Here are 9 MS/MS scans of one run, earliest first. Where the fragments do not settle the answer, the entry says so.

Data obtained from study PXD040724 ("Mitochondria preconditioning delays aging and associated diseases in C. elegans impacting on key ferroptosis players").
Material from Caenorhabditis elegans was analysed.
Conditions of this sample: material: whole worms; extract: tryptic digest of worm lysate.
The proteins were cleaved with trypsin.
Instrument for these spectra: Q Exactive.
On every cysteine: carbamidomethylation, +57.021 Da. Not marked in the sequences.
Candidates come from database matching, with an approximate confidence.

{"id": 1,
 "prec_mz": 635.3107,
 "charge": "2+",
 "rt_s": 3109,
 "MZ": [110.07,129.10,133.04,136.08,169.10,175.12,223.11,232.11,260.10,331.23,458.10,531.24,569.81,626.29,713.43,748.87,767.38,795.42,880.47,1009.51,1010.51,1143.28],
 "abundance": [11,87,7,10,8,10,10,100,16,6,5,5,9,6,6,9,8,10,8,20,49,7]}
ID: CVSQTESFIAK
Assignment confidence: 80%
Lower-ranked matches: another sequence or form, probability 20%
Neutral mass: 1268.607 Da
Assignments:
331.23 → y3
795.42 → y7
1010.51 → y9
260.10 → b2
129.10 → y1-H2O
133.04 → a1
232.11 → a2
626.29 → precursor-H2O 2+

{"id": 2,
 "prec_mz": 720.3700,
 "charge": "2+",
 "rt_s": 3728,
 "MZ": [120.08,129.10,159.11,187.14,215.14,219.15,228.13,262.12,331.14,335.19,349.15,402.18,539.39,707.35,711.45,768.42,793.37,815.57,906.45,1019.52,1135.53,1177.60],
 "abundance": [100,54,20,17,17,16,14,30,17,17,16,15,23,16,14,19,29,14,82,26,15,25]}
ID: unassigned
Neutral mass: 1438.725 Da

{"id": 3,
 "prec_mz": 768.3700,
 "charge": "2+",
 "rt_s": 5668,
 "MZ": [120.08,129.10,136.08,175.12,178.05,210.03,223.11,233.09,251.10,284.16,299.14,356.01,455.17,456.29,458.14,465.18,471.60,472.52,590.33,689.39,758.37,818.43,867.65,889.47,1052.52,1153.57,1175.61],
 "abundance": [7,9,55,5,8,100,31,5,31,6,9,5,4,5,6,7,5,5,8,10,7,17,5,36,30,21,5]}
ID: not identified
Neutral mass: 1534.725 Da

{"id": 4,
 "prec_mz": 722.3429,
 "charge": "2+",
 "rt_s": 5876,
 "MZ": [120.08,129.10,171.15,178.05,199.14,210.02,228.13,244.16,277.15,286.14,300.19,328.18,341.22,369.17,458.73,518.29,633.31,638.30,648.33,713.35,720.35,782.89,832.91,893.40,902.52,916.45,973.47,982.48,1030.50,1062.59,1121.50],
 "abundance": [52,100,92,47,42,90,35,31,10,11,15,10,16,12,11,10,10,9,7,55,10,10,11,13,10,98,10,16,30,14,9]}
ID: QGDINPWDETLR
Assignment confidence: 70%
Lower-ranked matches: another sequence or form, probability 30%
Neutral mass: 1442.671 Da
Assignments:
518.29 → y4
633.31 → y5
916.45 → y7
458.73 → y7 2+
1030.50 → y8
713.35 → precursor-H2O 2+
286.14 → int GDI

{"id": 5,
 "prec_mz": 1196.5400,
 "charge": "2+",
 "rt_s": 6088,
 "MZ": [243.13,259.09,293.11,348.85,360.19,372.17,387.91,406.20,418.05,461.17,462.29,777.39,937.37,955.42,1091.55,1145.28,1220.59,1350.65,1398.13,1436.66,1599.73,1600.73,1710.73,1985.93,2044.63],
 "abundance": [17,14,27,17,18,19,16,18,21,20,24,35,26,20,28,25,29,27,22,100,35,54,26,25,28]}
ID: no reliable match
Neutral mass: 2391.065 Da

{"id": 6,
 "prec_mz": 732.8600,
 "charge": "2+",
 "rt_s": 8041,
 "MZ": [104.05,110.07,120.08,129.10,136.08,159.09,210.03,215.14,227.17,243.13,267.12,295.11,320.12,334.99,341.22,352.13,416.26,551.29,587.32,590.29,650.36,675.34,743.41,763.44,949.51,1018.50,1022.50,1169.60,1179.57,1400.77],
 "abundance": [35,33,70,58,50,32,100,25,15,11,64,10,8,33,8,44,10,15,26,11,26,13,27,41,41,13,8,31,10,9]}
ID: no reliable match
Neutral mass: 1463.705 Da

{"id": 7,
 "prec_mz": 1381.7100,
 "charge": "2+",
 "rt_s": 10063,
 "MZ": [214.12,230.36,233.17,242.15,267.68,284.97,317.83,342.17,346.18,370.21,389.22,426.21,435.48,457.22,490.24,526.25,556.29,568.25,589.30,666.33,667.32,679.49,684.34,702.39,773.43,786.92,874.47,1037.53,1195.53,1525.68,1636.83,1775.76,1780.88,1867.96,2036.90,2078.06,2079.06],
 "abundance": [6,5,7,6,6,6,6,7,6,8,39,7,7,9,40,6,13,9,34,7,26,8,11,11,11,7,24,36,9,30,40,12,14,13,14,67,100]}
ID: not identified
Neutral mass: 2761.405 Da

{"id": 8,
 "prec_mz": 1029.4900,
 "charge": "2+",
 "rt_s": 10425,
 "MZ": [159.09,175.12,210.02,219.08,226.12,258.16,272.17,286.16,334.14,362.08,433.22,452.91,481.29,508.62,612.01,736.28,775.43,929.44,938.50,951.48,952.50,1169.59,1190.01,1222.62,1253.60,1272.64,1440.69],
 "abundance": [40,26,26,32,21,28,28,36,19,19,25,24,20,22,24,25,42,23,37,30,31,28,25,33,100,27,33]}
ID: VWFDAWGEEYPFEIAAK
Assignment confidence: 90%
Chemical formula: C101H132N20O27
Matched intensity: 37%
Cleavages seen: 5 of 16
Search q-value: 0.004
From protein: Dynactin subunit 1 (dnc-1, E2JKZ0)
Position in protein: 1311-1327
Neutral mass: 2056.965 Da
Stretches of unproven order: V1-W2, D4-W6, G7-E9, P11-K17
Assignments:
775.43 → y7
938.50 → y8
1253.60 → y11
286.16 → b2
433.22 → b3
258.16 → a2
159.09 → imm(W)

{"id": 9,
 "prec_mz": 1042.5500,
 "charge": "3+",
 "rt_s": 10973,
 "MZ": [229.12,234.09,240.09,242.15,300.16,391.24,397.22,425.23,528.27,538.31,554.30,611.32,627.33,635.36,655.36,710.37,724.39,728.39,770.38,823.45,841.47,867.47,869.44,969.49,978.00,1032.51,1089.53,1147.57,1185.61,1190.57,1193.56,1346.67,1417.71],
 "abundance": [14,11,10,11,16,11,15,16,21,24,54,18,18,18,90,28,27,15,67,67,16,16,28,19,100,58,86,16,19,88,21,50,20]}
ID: unidentified
Neutral mass: 3124.628 Da